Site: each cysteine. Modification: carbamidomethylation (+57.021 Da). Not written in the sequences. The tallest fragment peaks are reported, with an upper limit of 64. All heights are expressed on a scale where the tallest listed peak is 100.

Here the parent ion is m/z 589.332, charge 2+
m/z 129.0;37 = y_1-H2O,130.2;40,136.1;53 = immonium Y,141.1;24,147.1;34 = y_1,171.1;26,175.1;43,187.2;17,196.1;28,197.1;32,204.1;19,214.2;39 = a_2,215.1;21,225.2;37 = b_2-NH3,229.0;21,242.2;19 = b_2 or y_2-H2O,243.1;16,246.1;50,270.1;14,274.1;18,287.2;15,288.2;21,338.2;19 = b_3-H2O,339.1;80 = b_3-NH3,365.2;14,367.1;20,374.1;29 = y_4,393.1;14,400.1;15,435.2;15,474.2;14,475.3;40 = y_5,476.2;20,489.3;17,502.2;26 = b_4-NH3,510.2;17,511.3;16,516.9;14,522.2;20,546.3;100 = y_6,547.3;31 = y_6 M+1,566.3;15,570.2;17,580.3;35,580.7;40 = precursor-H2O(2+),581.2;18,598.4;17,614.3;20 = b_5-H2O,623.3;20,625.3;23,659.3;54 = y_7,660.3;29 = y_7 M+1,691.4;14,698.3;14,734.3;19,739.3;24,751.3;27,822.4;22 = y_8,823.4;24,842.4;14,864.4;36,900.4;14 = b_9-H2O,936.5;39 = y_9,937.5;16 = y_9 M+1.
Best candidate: QLNYIATGGLK (near certain)
Mods: none; Chemical formula: C53H88N14O16; Share of listed intensity explained: 46%; Cleavages seen: 7 of 10; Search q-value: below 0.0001; Protein match: Thymidylate kinase (tmk, Q115I0); Residues whose order the peaks leave open: Q1-L2, G8-L10

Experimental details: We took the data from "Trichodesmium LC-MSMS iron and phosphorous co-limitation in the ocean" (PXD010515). The biological material was derived from Trichodesmium erythraeum IMS101. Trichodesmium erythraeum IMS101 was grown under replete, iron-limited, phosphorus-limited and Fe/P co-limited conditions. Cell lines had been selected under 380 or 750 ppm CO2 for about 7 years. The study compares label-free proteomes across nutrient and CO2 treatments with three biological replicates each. Digested with trypsin. Acquisition instrument: Orbitrap Fusion. Fragment tolerance: 0.5 m/z.